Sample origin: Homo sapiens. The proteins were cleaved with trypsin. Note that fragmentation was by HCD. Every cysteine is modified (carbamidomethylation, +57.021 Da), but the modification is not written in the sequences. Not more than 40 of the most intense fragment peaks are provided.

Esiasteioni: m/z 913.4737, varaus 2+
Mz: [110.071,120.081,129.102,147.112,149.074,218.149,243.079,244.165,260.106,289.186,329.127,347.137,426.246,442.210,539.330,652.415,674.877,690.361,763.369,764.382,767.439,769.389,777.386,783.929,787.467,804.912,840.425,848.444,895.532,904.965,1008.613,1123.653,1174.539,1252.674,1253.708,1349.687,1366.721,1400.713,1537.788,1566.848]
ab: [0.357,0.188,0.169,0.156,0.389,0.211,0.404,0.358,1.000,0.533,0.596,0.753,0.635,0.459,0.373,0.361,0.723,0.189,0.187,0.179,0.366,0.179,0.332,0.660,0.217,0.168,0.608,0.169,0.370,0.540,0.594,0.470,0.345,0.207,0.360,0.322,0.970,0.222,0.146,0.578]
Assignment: MQSINEDLKDILHAAK - 0.99
Mods: none
Molecular formula: C78H132N22O26S
Calculated monoisotopic mass: 1824.9404 Da
Error: -4.1 ppm
Share of listed intensity explained: 84%
Backbone bonds with an ion: 14 of 15
Residues whose order the peaks leave open: M1-Q2
Matched peaks:
imm(H) 110.071
y1-H2O 129.102
y1 147.112
y2 218.149
b2-NH3 243.079
b2 260.106
y3 289.186
b3-H2O 329.127
b3 347.137
y4 426.246
b4-H2O 442.210
y5 539.330
y6 652.415
y12-H2O++ 674.877
y7 767.439
b13++ 769.389
y14++ 783.929
b14++ 804.912
b15++ 840.425
y8 895.532
prec-NH3++ 904.965
y9 1008.613
y10 1123.653
b10 1174.539
y11 1252.674
y12-NH3 1349.687
y12 1366.721
b12 1400.713
b13 1537.788
y14 1566.848